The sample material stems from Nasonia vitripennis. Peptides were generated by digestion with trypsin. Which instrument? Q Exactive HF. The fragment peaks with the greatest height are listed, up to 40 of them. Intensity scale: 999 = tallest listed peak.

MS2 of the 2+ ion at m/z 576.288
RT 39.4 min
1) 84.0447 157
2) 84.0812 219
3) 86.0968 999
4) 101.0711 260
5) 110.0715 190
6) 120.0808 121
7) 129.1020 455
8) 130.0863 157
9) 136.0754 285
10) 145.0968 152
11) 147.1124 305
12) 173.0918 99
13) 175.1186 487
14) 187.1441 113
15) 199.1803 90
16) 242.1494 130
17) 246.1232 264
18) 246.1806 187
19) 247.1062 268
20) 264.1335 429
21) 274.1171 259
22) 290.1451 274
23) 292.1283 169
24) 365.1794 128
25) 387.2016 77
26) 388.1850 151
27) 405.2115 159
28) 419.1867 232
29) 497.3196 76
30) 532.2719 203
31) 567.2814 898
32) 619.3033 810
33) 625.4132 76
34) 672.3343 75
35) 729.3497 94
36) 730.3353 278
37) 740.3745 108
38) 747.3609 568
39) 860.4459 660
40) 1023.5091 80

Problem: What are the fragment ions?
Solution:
175.1186  y1 +R
290.1451  y2 +D
419.1867  y3 +E
532.2719  y4 +I
619.3033  y5 +S
747.3609  y6 +Q
860.4459  y7 +L
1023.5091  y8 +Y
292.1283  b2 +QY
405.2115  b3 +L
729.3497  y6-H2O
730.3353  y6-NH3
365.1794  y6-H2O^2
274.1171  b2-H2O
387.2016  b3-H2O
388.1850  b3-NH3
101.0711  a1
264.1335  a2
567.2814  p-H2O^2
242.1494  internal LQ
84.0447  imm. E-H2O
86.0968  imm. L/I
136.0754  imm. Y

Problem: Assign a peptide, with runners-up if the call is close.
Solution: QYLQSIEDR (0.99)

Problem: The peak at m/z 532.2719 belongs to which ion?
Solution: The annotation at m/z 532.2719 is y4, which stands for the last 4 residues (IEDR), charge 1+.

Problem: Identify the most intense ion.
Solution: It is imm. L/I at m/z 86.0968: the immonium ion of leucine or isoleucine.

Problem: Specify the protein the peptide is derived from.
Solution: Succinate dehydrogenase [ubiquinone] iron-sulfur subunit, mitochondrial (A0A7M6URY8), residues 166 to 174 (shared; other genes: 6).

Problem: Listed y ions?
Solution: y1, y2, y3, y4, y5, y6, y7 and y8.